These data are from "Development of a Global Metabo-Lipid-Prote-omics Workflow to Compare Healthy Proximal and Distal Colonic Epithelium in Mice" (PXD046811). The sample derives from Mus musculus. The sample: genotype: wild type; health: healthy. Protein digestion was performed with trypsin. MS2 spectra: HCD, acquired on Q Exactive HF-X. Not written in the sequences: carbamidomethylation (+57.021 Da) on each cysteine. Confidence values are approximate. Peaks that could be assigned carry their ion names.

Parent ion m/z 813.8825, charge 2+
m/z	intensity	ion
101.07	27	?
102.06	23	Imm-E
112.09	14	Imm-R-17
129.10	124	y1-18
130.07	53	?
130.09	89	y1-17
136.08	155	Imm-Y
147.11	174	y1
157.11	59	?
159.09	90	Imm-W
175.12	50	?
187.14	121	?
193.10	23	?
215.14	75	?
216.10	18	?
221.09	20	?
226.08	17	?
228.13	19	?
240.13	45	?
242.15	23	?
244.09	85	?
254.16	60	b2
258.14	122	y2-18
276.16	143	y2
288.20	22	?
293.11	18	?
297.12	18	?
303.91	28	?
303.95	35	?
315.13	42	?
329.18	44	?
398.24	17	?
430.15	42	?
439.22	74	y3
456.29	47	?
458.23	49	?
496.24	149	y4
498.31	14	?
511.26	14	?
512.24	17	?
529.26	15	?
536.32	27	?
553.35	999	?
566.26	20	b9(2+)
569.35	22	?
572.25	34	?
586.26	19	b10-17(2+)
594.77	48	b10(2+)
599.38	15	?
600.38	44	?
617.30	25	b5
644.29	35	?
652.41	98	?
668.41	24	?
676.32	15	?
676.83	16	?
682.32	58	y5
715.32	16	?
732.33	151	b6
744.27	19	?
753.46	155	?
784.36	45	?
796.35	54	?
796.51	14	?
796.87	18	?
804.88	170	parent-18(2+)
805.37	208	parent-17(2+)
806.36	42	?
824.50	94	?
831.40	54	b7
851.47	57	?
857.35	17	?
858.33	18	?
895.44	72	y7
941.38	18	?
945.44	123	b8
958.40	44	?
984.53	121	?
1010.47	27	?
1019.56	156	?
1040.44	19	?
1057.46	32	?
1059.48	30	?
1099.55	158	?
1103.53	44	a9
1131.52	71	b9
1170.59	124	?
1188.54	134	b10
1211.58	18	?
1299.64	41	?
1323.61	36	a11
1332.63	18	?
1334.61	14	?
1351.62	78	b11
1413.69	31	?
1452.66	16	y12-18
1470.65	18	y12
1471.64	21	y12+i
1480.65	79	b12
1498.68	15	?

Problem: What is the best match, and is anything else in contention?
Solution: RPFSEDVNWGYEK
Confidence in the match: secure, 99%
Probable co-eluting peptide: TLNEADCATVPPAIR, 2+, precursor 814.41. Ions: y1 175.12, b2 215.14, y2 288.20, b3 329.18, y4 456.29, b4 458.23, b5 529.26, y5 553.35, b6 644.29, y6 652.41, y7 753.46, y8 824.50, y9 984.53, y10 1099.55, y11 1170.59, y12 1299.64, y13 1413.69